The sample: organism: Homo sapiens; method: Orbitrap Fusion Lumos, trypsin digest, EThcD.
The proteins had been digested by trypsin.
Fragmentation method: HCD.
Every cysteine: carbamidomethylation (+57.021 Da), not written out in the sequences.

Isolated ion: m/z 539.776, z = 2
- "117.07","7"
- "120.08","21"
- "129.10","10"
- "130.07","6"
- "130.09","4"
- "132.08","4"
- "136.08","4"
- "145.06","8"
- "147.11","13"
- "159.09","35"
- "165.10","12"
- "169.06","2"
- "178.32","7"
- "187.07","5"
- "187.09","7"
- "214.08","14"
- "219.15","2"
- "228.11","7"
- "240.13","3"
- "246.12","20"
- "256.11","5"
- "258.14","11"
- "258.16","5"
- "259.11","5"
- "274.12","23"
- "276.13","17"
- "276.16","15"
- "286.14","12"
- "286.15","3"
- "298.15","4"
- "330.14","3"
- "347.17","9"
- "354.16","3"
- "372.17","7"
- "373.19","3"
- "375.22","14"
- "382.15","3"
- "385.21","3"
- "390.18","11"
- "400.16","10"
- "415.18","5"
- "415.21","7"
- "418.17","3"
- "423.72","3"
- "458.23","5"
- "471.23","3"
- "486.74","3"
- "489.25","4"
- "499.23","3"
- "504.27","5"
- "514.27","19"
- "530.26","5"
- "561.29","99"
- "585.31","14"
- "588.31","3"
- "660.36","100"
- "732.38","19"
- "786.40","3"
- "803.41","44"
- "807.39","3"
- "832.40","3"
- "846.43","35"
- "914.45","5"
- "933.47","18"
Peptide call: FQAFAPGQGR
Confidence: fairly confident, 90%
Explained intensity: 21%
Bond coverage: 4 of 9
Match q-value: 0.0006
Fragment matches: immonium F at 120.08, b2-NH3 at 259.11, b2 at 276.13, b3-NH3 at 330.14, b3 at 347.17, internal FAPG at 373.19, y5 at 514.27, y6 at 585.31, y7 at 732.38, y8 at 803.41, y9-NH3 at 914.45